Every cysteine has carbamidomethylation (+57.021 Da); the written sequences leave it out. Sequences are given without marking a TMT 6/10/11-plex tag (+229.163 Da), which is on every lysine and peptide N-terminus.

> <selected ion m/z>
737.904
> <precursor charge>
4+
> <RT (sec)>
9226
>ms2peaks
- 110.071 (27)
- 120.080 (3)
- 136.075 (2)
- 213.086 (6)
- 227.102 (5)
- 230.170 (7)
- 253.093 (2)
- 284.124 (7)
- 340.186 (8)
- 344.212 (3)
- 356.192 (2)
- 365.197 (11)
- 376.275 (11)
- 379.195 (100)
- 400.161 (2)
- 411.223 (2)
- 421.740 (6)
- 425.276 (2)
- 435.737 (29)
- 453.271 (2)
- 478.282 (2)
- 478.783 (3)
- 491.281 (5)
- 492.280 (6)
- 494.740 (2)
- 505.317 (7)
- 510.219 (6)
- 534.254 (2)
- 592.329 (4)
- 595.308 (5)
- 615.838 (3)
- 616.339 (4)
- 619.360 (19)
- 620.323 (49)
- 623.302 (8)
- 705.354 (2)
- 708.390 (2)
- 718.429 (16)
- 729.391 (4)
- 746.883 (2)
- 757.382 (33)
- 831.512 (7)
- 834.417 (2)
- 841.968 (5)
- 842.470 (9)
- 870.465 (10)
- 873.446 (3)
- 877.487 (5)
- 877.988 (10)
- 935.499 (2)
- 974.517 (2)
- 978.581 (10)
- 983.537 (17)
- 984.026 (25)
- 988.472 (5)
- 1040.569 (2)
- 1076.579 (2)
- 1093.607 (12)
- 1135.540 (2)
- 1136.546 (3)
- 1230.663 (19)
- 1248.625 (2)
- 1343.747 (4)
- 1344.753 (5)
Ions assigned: 376.275 y1, 505.317 y2, 619.360 y3, 718.429 y4, 831.512 y5, 978.581 y6, 1093.607 y7, 1230.663 y8, 615.838 y8²⁺, 1343.747 y9, 841.968 y12²⁺, 877.487 y13²⁺, 344.212 b1, 491.281 b2, 620.323 b3, 757.382 b4, 379.195 b4²⁺, 870.465 b5, 435.737 b5²⁺, 492.280 b6²⁺, 746.883 b11²⁺, 1076.579 y7-NH3, 974.517 y15-H2O²⁺, 592.329 a3, 729.391 a4, 842.470 a5, 983.537 p³⁺, 213.086 internal PD, 227.102 internal PE, 253.093 internal HD, 284.124 internal PDA, 340.186 internal PEL, 400.161 internal HDF, 411.223 internal APEL, 453.271 internal PELI, 510.219 internal PDAPE, 623.302 internal PDAPEL, 705.354 internal PELIHD, 110.071 immonium H, 120.080 immonium F, 230.170 cleaved tag, 616.339 y8²⁺ iso1, 877.988 y13²⁺ iso1, 1344.753 y9 iso1
Putative IDs: {"NFEHLIPDAPELIHDFLVNEK": "99%"}
Share of listed intensity explained: 86%
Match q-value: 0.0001
Taxon: Felis catus
Neutral mass: 2947.587 Da

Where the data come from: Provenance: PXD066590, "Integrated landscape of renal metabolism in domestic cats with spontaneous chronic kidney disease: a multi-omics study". The sample is from Felis catus. Recorded for this sample: material: kidney medulla. The digestion used trypsin. Acquisition instrument: Orbitrap Fusion Lumos.